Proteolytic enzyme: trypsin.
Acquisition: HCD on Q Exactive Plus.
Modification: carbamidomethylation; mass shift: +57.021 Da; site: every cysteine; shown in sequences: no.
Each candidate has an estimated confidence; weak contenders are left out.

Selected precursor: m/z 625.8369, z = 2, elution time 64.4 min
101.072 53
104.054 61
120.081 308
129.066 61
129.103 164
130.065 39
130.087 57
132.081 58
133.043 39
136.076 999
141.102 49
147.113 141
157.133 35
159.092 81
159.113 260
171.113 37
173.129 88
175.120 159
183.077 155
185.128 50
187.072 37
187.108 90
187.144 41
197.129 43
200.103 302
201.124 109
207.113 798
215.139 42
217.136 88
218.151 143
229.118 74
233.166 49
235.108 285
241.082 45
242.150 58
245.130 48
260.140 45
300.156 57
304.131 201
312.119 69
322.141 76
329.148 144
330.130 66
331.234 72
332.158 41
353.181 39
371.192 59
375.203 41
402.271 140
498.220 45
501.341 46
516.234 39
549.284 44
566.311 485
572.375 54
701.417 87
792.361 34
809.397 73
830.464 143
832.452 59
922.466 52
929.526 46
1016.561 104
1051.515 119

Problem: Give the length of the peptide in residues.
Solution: The peptide has 12 residues.

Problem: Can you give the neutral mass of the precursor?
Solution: 1249.659 Da, which is the difference m/z − 1.00728 multiplied by 2.

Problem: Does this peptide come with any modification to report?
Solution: Negative.

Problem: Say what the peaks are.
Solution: y1 +K (147.11), y2 +A (218.15), y3 +L (331.23), y4 +A (402.27), y5 +V (501.34), y6 +A (572.38), y7 +E (701.42), y8 +E (830.46), y9 +V (929.53), y10 +S (1016.56), b2 +AY (235.11), b3 +S (322.14), y1-H2O (129.10), y1-NH3 (130.09), y2-NH3 (201.12), b3-H2O (304.13), a2 (207.11), int AL-CO (157.13), int SV-CO (159.11), int AV (171.11), int AL (185.13), int SV (187.11), int VE (229.12), int AVA (242.15), int EAV (300.16), int EEA-H2O (312.12), int EEA (330.13), int EAVA (371.19), imm Y (136.08)

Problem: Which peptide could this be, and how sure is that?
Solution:
1. AYSVEEAVALAK (99%)

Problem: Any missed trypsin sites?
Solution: Zero.

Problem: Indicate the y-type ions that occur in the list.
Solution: y1, y2, y3, y4, y5, y6, y7, y8, y9 and y10.

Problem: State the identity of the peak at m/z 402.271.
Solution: The peak at m/z 402.271 is y4: the last 4 residues (ALAK), charge 1+.

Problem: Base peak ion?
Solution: Assignment for m/z 136.076: imm Y, i.e. the immonium ion of tyrosine.